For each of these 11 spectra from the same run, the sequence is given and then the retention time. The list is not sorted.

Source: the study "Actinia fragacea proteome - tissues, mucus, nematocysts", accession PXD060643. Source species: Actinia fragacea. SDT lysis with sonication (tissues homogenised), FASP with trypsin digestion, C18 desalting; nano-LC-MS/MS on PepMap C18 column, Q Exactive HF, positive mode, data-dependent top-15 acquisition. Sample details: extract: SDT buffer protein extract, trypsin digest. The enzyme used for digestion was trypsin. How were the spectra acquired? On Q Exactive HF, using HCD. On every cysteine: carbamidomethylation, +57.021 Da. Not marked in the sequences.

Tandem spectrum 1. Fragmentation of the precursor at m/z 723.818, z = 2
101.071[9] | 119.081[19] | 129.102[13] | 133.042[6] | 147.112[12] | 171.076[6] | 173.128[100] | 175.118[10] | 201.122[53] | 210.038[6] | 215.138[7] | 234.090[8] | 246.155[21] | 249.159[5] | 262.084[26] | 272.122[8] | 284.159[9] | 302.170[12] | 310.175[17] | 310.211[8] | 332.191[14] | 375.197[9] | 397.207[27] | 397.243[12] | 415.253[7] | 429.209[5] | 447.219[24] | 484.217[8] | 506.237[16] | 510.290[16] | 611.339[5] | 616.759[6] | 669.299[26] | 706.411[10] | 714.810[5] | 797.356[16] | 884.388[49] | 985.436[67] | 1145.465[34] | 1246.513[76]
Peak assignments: 175.12: y1 +R | 246.16: y2 +A | 375.20: y3 +E | 506.24: y4 +M | 669.30: y5 +Y | 797.36: y6 +Q | 884.39: y7 +S | 985.44: y8 +T | 1145.47: y9 +C | 1246.51: y10 +T | 201.12: b2 +TV | 302.17: b3 +T | 484.22: y8-H2O(2+) | 284.16: b3-H2O | 173.13: a2 | 714.81: p-H2O(2+) | 234.09: int. TC-CO | 262.08: int. TC | 101.07: imm(Q) | 133.04: imm(C(cam))
Potential peptides: {"TVTCTSQYMEAR": "99%"}
RT: 25.2 min

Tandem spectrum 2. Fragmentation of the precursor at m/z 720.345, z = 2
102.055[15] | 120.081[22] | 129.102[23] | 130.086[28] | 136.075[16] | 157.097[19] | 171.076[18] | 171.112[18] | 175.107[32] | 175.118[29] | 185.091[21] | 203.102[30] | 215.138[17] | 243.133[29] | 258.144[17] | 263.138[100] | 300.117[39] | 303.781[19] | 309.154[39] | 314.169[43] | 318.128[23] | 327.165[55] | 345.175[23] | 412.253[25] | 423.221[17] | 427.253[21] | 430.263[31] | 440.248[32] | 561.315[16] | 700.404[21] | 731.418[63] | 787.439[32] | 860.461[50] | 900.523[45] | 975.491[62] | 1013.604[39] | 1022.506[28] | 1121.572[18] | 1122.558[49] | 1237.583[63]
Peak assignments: 175.12: y1 +R | 561.32: y4 +CLL | 731.42: y6 +GL | 860.46: y7 +E | 975.49: y8 +D | 1122.56: y9 +F | 1237.58: y10 +D | 203.10: b2 +TT | 318.13: b3 +D | 185.09: b2-H2O | 300.12: b3-H2O | 175.11: a2 | 102.06: imm(E) | 120.08: imm(F)
Potential peptides: {"TTDFDEGLCLLR": "99%"}
RT: 61.3 min

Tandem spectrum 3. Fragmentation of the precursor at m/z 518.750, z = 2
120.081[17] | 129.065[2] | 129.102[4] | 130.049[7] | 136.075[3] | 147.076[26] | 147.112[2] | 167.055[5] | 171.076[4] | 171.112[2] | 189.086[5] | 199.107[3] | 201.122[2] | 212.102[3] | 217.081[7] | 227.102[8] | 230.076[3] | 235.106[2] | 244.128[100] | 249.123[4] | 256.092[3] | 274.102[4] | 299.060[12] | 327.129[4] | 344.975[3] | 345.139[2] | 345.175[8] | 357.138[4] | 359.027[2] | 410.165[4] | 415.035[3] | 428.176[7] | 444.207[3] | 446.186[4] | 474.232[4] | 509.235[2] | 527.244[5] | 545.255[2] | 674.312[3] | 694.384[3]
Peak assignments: 147.08: y1 +Q | 244.13: y2 +P | 345.18: y3 +T | 217.08: b2 +TD | 274.10: b3 +G | 446.19: b5 +TA | 545.26: b6 +V | 129.07: y1-H2O | 130.05: y1-NH3 | 227.10: y2-NH3 | 474.23: y4-H2O | 256.09: b3-H2O | 357.14: b4-H2O | 428.18: b5-H2O | 527.24: b6-H2O | 674.31: b7-H2O | 189.09: a2 | 171.11: int. AV | 199.11: int. TP | 249.12: int. FT | 345.14: int. DGTA | 120.08: imm(F)
Potential peptides: {"TDGTAVFTPQ": "99%"}
RT: 39.4 min

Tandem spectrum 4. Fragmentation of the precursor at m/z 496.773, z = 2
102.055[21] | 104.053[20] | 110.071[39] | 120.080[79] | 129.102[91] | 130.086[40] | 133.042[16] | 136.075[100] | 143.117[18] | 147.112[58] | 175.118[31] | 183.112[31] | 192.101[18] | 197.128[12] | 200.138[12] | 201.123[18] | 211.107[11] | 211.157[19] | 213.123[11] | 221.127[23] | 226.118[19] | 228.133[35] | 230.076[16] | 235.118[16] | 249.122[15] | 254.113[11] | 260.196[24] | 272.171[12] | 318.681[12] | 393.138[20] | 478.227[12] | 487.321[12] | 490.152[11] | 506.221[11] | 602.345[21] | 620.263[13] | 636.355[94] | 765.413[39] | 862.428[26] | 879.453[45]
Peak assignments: 147.11: y1 +K | 260.20: y2 +L | 487.32: y4 +NL | 602.35: y5 +D | 765.41: y6 +Y | 879.45: y7 +N | 228.13: b2 +LN | 506.22: b4 +YD | 620.26: b5 +N | 129.10: y1-H2O | 130.09: y1-NH3 | 862.43: y7-NH3 | 211.11: b2-NH3 | 200.14: a2 | 478.23: a4 | 393.14: int. NYD | 136.08: imm(Y)
Potential peptides: {"LNYDNLLK": "99%"}
RT: 41.8 min

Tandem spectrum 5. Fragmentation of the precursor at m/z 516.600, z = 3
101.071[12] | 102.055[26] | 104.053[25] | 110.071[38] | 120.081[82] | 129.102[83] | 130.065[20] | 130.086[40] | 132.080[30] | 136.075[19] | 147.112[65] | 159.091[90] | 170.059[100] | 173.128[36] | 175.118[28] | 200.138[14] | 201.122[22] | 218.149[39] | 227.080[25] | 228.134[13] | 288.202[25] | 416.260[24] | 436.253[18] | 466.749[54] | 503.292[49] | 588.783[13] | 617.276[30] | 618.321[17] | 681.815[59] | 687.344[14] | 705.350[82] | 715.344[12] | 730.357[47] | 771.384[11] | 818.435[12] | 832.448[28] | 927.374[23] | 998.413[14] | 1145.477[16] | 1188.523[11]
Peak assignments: 175.12: y1 +R | 416.26: y4 +GLA | 503.29: y5 +S | 618.32: y6 +D | 705.35: y7 +S | 818.44: y8 +L | 617.28: b5 | 730.36: b6 +I | 687.34: b13(2+) | 102.06: imm(E)
Potential peptides: {"KETEEILSDSGLAR": "99%"}
RT: 32.8 min

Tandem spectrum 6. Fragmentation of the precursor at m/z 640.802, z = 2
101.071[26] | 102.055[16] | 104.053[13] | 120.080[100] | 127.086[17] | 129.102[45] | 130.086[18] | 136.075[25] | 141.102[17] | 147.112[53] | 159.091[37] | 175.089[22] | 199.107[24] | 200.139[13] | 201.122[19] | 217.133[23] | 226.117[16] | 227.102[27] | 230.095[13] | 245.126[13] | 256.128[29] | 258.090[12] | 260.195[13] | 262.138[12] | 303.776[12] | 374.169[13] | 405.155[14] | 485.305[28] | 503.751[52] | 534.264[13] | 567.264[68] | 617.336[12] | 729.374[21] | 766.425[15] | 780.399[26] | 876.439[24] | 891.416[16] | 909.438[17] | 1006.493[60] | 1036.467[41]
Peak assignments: 147.11: y1 +K | 260.20: y2 +L | 485.31: y4 +PQ | 729.37: y6 +DE | 876.44: y7 +F | 1036.47: y8 +C | 567.26: y9(2+) +P | 245.13: b2 +FP | 405.16: b3 +C | 129.10: y1-H2O | 130.09: y1-NH3 | 217.13: a2 | 199.11: int. EP-CO | 226.12: int. PQ | 227.10: int. EP | 230.10: int. PC-CO | 258.09: int. PC | 101.07: imm(Q) | 102.06: imm(E) | 120.08: imm(F)
Potential peptides: {"FPCFDEPQLK": "99%"}
RT: 50.8 min

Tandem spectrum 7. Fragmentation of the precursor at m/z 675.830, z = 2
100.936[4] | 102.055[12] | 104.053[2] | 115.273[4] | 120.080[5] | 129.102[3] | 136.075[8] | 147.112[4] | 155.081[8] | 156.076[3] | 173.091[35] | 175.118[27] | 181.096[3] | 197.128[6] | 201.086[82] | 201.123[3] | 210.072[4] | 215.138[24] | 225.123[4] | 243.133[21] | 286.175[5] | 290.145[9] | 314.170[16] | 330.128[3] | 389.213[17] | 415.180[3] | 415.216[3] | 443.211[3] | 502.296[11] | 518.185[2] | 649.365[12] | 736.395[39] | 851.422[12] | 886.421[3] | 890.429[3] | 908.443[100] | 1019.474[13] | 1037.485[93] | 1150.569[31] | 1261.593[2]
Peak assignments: 175.12: y1 +R | 290.15: y2 +D | 389.21: y3 +V | 502.30: y4 +I | 649.37: y5 +F | 736.40: y6 +S | 851.42: y7 +D | 908.44: y8 +G | 1037.49: y9 +E | 1150.57: y10 +I | 201.09: b2 +AE | 314.17: b3 +I | 443.21: b4 +E | 890.43: y8-H2O | 1019.47: y9-H2O | 1261.59: y11-H2O | 173.09: a2 | 286.18: a3 | 415.22: a4 | 215.14: int. EI-CO | 225.12: int. EI-H2O | 243.13: int. EI | 415.18: int. IEGD | 102.06: imm(E) | 120.08: imm(F)
Potential peptides: {"AEIEGDSFIVDR": "99%"}
RT: 44.9 min

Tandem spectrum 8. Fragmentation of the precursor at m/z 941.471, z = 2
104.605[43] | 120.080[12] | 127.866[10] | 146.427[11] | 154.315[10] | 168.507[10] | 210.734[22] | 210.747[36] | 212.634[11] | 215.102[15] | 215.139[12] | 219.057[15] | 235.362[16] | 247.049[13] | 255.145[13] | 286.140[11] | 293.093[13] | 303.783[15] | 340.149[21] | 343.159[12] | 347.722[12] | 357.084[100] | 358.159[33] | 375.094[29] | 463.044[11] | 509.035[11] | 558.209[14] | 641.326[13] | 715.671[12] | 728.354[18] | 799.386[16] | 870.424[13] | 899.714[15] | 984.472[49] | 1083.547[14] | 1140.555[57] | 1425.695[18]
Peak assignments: 641.33: y5 | 728.35: y6 +S | 870.42: y8 +AA | 984.47: y10 +GG | 1140.56: y12 +GV | 1425.70: y15 +GEV | 358.16: b3 +EID | 799.39: b8 | 1083.55: b12 | 340.15: b3-H2O | 215.14: a2 | 286.14: int. VGE | 343.16: int. GEVG | 120.08: imm(F)
Potential peptides: {"EIDVGEVGVGGAASFFEAK": "90%"}
RT: 69.8 min

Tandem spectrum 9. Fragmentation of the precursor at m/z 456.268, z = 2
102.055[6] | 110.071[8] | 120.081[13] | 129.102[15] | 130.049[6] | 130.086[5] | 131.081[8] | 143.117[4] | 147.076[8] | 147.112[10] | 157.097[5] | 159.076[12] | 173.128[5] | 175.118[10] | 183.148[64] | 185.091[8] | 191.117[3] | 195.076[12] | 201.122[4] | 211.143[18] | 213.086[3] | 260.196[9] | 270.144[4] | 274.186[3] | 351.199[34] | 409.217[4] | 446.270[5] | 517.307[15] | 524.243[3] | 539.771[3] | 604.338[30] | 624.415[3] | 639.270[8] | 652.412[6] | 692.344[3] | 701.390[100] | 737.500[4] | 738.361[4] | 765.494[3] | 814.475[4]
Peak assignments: 175.12: y1 +R | 446.27: y4 +GTL | 517.31: y5 +A | 604.34: y6 +S | 701.39: y7 +P | 351.20: y7(2+) | 814.48: y8 +L | 211.14: b2 +PL | 183.15: a2 | 131.08: int. SA-CO | 157.10: int. PS-CO | 159.08: int. SA | 185.09: int. PS
Potential peptides: {"PLPSAGTLR": "99%"}
RT: 26.5 min

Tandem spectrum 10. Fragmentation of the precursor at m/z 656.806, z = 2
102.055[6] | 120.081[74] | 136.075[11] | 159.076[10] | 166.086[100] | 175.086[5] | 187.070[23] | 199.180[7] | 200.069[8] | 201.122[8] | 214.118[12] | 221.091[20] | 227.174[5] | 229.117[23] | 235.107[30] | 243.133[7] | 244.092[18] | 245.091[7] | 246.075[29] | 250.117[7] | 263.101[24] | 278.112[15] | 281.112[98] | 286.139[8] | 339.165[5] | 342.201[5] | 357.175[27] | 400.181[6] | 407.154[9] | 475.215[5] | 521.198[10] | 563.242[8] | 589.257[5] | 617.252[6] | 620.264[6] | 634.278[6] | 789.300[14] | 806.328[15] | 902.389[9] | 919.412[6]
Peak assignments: 166.09: y1 +F | 281.11: y2 +D | 187.07: b2 +GE | 286.14: b3 +V | 400.18: b4 +N | 563.24: b5 +Y | 806.33: b7 +NE | 919.41: b8 +L | 263.10: y2-H2O | 789.30: b7-NH3 | 902.39: b8-NH3 | 159.08: a2 | 199.18: int. LI-CO | 201.12: int. EV-CO | 214.12: int. VN | 227.17: int. LI | 229.12: int. EV | 243.13: int. EL | 244.09: int. NE | 250.12: int. NY-CO | 278.11: int. NY | 339.17: int. NEL-H2O | 342.20: int. LID | 357.18: int. NEL | 407.15: int. YNE | 521.20: int. NYNE | 102.06: imm(E) | 120.08: imm(F) | 136.08: imm(Y)
Potential peptides: {"GEVNYNELIDF": "99%"}
RT: 74.5 min

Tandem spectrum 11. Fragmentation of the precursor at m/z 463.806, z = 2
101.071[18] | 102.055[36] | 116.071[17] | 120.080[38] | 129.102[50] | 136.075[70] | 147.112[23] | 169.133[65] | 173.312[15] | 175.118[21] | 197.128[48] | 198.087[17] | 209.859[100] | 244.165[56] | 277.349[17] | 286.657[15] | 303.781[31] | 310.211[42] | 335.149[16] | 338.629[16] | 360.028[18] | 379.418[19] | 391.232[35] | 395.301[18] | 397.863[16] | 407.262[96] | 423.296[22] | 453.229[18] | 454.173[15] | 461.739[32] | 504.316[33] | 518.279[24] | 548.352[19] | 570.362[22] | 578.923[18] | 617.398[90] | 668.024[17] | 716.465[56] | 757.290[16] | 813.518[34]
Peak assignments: 147.11: y1 +K | 244.17: y2 +P | 391.23: y3 +F | 504.32: y4 +I | 617.40: y5 +I | 716.47: y6 +V | 813.52: y7 +P | 407.26: y7(2+) | 310.21: b3 +IPV | 423.30: b4 +I | 129.10: y1-H2O | 395.30: a4 | 570.36: int. PVIIF | 120.08: imm(F)
Potential peptides: {"IPVIIFPK": "99%"}
RT: 56.2 min